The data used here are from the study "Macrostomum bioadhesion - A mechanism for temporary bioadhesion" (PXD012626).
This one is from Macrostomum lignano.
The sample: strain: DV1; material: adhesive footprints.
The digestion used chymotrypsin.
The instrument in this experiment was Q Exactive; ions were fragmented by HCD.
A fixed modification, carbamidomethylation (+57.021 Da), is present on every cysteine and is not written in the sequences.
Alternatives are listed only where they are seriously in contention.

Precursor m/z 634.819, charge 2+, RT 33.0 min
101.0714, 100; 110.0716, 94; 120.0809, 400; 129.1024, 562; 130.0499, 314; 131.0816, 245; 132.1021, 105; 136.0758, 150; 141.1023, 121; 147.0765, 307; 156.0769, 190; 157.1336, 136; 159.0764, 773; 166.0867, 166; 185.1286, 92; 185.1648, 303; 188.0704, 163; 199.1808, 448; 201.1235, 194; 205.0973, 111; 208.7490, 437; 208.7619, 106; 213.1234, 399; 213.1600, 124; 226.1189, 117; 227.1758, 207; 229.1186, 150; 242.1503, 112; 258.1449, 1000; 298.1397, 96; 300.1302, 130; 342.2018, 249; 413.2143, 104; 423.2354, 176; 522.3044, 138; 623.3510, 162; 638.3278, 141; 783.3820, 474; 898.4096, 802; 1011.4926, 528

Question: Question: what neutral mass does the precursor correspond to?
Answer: 1267.623 Da [(m/z − 1.00728) × 2].

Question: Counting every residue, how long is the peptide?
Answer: Length: 11 residues.

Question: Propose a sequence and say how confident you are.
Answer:
1) TGVIDCTVRTF 0.99

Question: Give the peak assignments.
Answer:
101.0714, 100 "none"; 110.0716, 94 "none"; 120.0809, 400 "F immonium"; 129.1024, 562 "none"; 130.0499, 314 "none"; 131.0816, 245 "a(2)"; 132.1021, 105 "none"; 136.0758, 150 "none"; 141.1023, 121 "none"; 147.0765, 307 "none"; 156.0769, 190 "none"; 157.1336, 136 "none"; 159.0764, 773 "b(2)"; 166.0867, 166 "y(1)"; 185.1286, 92 "none"; 185.1648, 303 "internal-VI-CO"; 188.0704, 163 "none"; 199.1808, 448 "none"; 201.1235, 194 "internal-TV"; 205.0973, 111 "none"; 208.7490, 437 "none"; 208.7619, 106 "none"; 213.1234, 399 "none"; 213.1600, 124 "internal-VI"; 226.1189, 117 "none"; 227.1758, 207 "none"; 229.1186, 150 "internal-ID"; 242.1503, 112 "none"; 258.1449, 1000 "b(3)"; 298.1397, 96 "none"; 300.1302, 130 "none"; 342.2018, 249 "none"; 413.2143, 104 "none"; 423.2354, 176 "y(3)"; 522.3044, 138 "y(4)"; 623.3510, 162 "y(5)"; 638.3278, 141 "none"; 783.3820, 474 "y(6)"; 898.4096, 802 "y(7)"; 1011.4926, 528 "y(8)"